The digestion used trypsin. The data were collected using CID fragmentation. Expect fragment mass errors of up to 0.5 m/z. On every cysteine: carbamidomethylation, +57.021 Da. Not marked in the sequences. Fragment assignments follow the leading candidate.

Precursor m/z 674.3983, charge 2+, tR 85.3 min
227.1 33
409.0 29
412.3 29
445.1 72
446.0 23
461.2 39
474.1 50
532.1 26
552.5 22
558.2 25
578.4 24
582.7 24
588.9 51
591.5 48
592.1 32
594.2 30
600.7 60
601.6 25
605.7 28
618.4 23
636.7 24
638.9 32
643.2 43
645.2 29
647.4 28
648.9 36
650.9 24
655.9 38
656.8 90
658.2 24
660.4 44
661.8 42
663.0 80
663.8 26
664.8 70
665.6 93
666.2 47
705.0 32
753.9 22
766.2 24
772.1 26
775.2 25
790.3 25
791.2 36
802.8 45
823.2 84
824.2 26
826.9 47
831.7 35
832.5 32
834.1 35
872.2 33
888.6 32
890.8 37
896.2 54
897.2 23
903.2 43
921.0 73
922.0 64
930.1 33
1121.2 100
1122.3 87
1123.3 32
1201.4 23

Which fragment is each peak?
445.1 y(4), 558.2 y(5) +L, 705.0 y(6) +F, 834.1 y(7) +E, 921.0 y(8) +S, 461.2 y(8)++, 1121.2 y(10) +SL, 227.1 b(2) +LI, 643.2 b(6), 790.3 b(7) +F, 903.2 b(8) +L, 1201.4 b(11) +NLA, 409.0 b(4)-H2O, 772.1 b(7)-H2O, 665.6 precursor-H2O++, 446.0 y(4) iso1, 1122.3 y(10) iso1

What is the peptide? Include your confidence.
LISLSEFLNLAK (0.99)

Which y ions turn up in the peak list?
y4, y5, y6, y7, y8 and y10.

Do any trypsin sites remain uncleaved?
There are none.